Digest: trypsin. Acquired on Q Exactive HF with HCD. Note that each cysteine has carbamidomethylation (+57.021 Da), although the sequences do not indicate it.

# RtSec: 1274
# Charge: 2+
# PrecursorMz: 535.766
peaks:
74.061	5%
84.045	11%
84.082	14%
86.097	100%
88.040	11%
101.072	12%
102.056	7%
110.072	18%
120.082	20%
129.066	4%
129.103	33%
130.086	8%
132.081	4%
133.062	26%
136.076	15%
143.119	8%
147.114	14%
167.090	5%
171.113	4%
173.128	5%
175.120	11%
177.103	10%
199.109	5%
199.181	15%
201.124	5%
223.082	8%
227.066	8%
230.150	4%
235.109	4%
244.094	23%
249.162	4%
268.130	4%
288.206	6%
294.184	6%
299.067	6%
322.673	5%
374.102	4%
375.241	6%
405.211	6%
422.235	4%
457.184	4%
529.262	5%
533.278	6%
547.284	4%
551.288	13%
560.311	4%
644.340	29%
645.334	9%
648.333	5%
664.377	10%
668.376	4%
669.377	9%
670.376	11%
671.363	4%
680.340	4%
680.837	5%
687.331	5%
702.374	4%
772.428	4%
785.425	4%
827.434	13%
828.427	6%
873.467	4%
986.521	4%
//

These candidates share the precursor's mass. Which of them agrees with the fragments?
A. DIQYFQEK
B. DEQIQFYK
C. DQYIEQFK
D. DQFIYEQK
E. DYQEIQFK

Answer: C, DQYIEQFK. The number of matched b and y ions is 2 for A, 1 for B, 7 for C, 3 for D and 4 for E.

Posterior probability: 99%
Fragment matches: 84.045 -> Imm-E-H2O; 84.082 -> Imm-K-NH3; 86.097 -> Imm-L/I; 88.040 -> a1; 101.072 -> Imm-Q; 102.056 -> Imm-E; 120.082 -> Imm-F; 129.103 -> y1-H2O; 130.086 -> y1-NH3; 136.076 -> Imm-Y; 147.114 -> y1; 227.066 -> b2-NH3; 244.094 -> b2; 294.184 -> y2; 405.211 -> y3-NH3; 422.235 -> y3; 533.278 -> y4-H2O; 551.288 -> y4; 664.377 -> y5; 827.434 -> y6